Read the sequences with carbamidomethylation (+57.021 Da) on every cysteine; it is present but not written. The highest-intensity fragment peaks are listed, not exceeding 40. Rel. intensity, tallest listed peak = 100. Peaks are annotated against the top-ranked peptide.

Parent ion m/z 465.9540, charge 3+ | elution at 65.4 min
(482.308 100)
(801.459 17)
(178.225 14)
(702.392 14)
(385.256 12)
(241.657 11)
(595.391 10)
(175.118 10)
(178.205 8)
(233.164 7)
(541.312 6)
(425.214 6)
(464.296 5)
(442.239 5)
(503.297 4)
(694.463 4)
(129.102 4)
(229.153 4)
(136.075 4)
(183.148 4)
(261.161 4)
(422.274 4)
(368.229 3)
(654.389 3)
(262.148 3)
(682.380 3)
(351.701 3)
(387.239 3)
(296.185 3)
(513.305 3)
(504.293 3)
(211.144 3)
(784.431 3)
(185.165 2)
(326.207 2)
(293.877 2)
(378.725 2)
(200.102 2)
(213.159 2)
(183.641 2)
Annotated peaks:
482.308,y4
801.459,b6
702.392,b5
385.256,y3
241.657,y4 2+
595.391,y5
175.118,y1
233.164,a2
541.312,int K[+114.0429]AQV
464.296,y4-H2O
442.239,int K[+114.0429]AQ
503.297,b3
694.463,y6
183.148,int LP-CO
261.161,b2
368.229,y3-NH3
351.701,b5 2+
211.144,int LP
784.431,b6-NH3
185.165,int VL-CO
200.102,int AQ
213.159,int VL
Candidates, best first:
1. FLK[+114.0429]AQVLPPLR, high
Modified residues: a diglycine remnant of ubiquitin on K3 | Precursor error: +0.3 ppm | Backbone bonds with an ion: 7 of 10 | Source protein: Chaperone Ric-8A (RIC8A, Q9NPQ8) | Protein positions: 351-361 | Species: Homo sapiens

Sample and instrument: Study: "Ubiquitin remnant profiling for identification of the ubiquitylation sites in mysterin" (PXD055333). The analysed material came from Homo sapiens. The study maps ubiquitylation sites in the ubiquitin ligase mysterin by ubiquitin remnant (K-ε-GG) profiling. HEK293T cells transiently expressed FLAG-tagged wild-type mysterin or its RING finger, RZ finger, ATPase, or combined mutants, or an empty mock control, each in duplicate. Recorded for this sample: strain: HEK293T; material: cells; genotype: mysterin wild type overexpression; extract: K-ε-GG ubiquitin remnant peptide enrichment. Digestion of the proteins employed trypsin. MS/MS on Orbitrap Fusion Lumos, fragmentation by HCD.